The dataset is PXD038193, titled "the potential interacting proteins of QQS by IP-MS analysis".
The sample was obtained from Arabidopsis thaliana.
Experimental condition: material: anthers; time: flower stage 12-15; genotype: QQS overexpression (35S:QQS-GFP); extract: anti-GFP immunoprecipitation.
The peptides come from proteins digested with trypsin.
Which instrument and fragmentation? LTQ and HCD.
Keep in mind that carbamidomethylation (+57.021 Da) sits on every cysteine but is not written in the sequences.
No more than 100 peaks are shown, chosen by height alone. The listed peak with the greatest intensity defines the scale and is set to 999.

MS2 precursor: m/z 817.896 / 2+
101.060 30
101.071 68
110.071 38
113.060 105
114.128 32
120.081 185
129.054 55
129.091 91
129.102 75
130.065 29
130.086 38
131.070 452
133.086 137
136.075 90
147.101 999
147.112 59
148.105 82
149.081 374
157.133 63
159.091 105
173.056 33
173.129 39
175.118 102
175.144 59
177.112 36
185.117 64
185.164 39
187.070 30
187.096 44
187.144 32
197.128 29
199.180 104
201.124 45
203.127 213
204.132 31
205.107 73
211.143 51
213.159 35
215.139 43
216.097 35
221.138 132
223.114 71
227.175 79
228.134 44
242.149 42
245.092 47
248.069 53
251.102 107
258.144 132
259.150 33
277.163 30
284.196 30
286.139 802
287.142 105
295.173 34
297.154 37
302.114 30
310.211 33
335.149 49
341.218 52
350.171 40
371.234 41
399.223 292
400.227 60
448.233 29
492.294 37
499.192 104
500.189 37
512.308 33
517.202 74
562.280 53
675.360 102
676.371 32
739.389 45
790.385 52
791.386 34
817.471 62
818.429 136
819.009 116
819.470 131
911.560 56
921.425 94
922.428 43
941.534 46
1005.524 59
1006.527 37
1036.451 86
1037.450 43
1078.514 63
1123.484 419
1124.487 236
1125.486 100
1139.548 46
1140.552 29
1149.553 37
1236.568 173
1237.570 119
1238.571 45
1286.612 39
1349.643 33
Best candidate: DGLLISDMDLNLCR (0.99)
Modified residues: only the fixed ones | Calculated monoisotopic mass: 1633.7804 Da | Bond coverage: 12 of 13 | Order not fixed by the main ion series: D1-G2
Marked peaks: 173.06 b2, 175.12 y1, 258.14 a3, 284.20 int. GLL, 286.14 b3, 287.14 b3 isotope, 335.15 y2, 341.22 int. LNL, 399.22 b4, 400.23 b4 isotope, 448.23 y3, 512.31 b5, 562.28 y4, 675.36 y5, 790.39 y6, 791.39 y6 isotope, 921.43 y7, 922.43 y7 isotope, 1036.45 y8, 1037.45 y8 isotope, 1123.48 y9, 1124.49 y9 isotope, 1125.49 y9 2nd isotope, 1236.57 y10, 1237.57 y10 isotope, 1238.57 y10 2nd isotope, 1349.64 y11